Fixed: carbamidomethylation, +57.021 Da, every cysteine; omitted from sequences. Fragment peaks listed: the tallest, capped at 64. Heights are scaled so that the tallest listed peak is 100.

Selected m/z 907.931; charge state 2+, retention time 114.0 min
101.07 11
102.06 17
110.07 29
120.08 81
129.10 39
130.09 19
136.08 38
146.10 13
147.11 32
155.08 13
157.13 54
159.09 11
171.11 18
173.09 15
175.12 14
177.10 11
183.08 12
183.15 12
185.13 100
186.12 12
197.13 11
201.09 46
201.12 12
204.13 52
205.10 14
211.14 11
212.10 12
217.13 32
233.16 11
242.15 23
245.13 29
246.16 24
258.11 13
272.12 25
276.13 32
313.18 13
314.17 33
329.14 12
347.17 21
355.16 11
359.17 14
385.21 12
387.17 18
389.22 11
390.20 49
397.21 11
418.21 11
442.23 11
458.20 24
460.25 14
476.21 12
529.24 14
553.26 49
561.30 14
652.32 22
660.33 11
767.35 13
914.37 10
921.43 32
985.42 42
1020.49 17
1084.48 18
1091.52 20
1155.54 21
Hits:
- LAEAGFAAVAM(ox)DVYGEGK (almost certain)
Modified residues: oxidation on M11
Elemental formula: C80H123N19O27S
Backbone bonds with an ion: 14 of 17
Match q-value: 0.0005
Neutral mass: 1813.847 Da
Residues whose order the peaks leave open: L1-A2, F6-A7, G15-E16
Assigned peaks: 102.06 is imm(E); 120.08 is imm(F); 129.10 is y1-H2O; 130.09 is y1-NH3; 136.08 is imm(Y); 147.11 is y1; 157.13 is a2; 171.11 is int. AV; 173.09 is int. AE-CO; 177.10 is int. GF-CO; 183.08 is int. AE-H2O; 185.13 is b2; 186.12 is y2-H2O; 201.09 is int. AE; 204.13 is y2; 205.10 is int. GF; 242.15 is int. AAV; 258.11 is int. EAG; 272.12 is int. AEA; 276.13 is int. AGF; 313.18 is int. AAVA; 314.17 is b3; 329.14 is int. AEAG; 347.17 is int. AGFA; 385.21 is b4; 389.22 is int. FAAV; 390.20 is y4; 442.23 is b5; 553.26 is y5; 652.32 is y6; 660.33 is b7; 767.35 is y7; 914.37 is y8; 921.43 is y9-CH4SO; 985.42 is y9; 1020.49 is y10-CH4SO; 1084.48 is y10; 1091.52 is y11-CH4SO; 1155.54 is y11

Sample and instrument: The enzyme used for digestion was trypsin. Instrument = Q Exactive; fragmentation = HCD.